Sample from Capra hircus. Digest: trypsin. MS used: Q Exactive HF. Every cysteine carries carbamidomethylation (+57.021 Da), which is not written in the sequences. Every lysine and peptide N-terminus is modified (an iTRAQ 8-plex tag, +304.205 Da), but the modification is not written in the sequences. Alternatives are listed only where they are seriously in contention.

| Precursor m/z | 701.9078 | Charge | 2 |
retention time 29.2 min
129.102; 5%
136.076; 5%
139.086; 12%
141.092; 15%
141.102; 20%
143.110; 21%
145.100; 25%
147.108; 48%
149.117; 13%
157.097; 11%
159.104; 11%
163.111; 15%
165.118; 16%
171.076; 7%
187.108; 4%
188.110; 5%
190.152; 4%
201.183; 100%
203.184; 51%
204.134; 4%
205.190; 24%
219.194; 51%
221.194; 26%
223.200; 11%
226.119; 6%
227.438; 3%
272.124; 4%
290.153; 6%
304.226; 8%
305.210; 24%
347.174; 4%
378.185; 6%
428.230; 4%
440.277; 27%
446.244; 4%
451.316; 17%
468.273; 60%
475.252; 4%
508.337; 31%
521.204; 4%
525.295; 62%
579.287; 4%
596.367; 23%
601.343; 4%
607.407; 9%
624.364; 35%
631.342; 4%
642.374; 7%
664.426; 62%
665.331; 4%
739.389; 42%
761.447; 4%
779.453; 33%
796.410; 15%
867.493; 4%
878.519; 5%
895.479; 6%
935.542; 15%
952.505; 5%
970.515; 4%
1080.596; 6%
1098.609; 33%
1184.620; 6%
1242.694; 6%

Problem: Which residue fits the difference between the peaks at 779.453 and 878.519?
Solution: A difference of 99.066 is observed; it matches valine (V), residue mass 99.068.

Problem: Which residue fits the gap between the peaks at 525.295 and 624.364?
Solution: With a residue mass of 99.068, valine (V) matches the gap of 99.069.

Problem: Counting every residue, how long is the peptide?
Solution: 8 residues long.

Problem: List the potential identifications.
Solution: YGVN[+0.9840]GVGK - very strong

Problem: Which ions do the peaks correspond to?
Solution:
664.426: y4
525.295: b2
468.273: b1
739.389: b4
624.364: b3
779.453: y5
508.337: y2
440.277: a1
305.210: cleaved tag
596.367: a3
451.316: y1
796.410: b5
935.542: y7
157.097: int. GV
607.407: y3
895.479: b6
952.505: b7
136.076: immonium Y
878.519: y6
129.102: int. GV-CO
272.124: int. GVN[+0.9840]

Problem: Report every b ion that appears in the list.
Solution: b1, b2, b3, b4, b5, b6 and b7.